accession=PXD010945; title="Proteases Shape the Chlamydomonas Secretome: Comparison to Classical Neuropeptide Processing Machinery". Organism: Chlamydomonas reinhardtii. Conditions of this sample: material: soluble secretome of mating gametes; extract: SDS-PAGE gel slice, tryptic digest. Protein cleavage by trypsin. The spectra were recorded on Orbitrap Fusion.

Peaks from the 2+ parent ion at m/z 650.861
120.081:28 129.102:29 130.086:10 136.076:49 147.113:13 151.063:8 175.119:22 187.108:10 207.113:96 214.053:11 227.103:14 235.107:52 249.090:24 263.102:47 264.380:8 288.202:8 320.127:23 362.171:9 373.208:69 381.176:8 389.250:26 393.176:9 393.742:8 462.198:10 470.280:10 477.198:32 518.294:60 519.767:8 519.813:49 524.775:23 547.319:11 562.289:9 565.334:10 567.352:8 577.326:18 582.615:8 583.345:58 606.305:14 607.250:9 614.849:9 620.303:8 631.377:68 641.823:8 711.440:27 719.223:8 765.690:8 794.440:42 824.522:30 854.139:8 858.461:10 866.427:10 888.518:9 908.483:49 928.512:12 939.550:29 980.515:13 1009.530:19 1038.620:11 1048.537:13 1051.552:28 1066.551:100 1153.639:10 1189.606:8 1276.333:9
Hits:
1. FDVDIKPLPEK (0.99)
Chemical formula: C61H97N13O18
Theoretical neutral mass: 1299.7075 Da
Cleavages seen: 8 of 10
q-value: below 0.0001
Protein: RNA helicase (CHLRE_17g719000v5, A8JIJ1)
Taxon: Chlamydomonas reinhardtii
Observed mass: 1299.707 Da
Ions assigned:
  120.081 imm(F)
  129.102 y_1-H2O
  130.086 y_1-NH3
  147.113 y_1
  235.107 a_2
  263.102 b_2
  362.171 b_3
  373.208 y_3
  470.280 y_8++
  477.198 b_4
  519.813 y_9++
  565.334 y_5-H2O
  577.326 y_10++
  583.345 y_5
  711.440 y_6
  824.522 y_7
  928.512 b_8
  939.550 y_8
  1038.620 y_9
  1153.639 y_10